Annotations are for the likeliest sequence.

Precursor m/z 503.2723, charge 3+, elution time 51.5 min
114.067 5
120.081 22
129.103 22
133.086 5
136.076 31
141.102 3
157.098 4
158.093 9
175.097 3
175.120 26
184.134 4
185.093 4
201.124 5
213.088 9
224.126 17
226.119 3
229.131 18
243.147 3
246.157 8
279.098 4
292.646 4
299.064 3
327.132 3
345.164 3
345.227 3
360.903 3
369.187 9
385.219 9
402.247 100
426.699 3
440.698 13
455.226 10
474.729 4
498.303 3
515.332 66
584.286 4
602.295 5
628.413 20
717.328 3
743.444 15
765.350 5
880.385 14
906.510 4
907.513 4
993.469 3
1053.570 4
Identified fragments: y1 +R 175.120, y2 +A 246.157, y3 +V 345.227, y4 +G 402.247, y5 +L 515.332, y6 +I 628.413, y7 +D 743.444, y8 +Y 906.510, y9 +F 1053.570, b2 +PD 213.088, b3 +N 327.132, b4 +K 455.226, b5 +F 602.295, b6 +Y 765.350, b7 +D 880.385, b7^2 440.698, b8 +I 993.469, y1-NH3 158.093, y2-NH3 229.131, y4-NH3 385.219, y5-NH3 498.303, b5-H2O 584.286, b5-H2O^2 292.646, a2 185.093, int(GV-CO) 129.103, int(GV) 157.098, int(NK) 243.147, int(YD) 279.098, Imm-F 120.081, Imm-Y 136.076, y8 M+1 907.513
Sequence: PDNKFYDILGVAR, confident, 99%
Modifications: none | Theoretical neutral mass: 1506.7831 Da | Explained intensity: 86% | Protein match: Heat shock protein (ddj1, Q54VQ1) | Neutral mass: 1506.795 Da

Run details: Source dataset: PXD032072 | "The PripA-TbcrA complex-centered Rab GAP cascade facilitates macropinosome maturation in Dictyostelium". organism=Dictyostelium discoideum. The proteins were cleaved with trypsin. Measured on Q Exactive (HCD).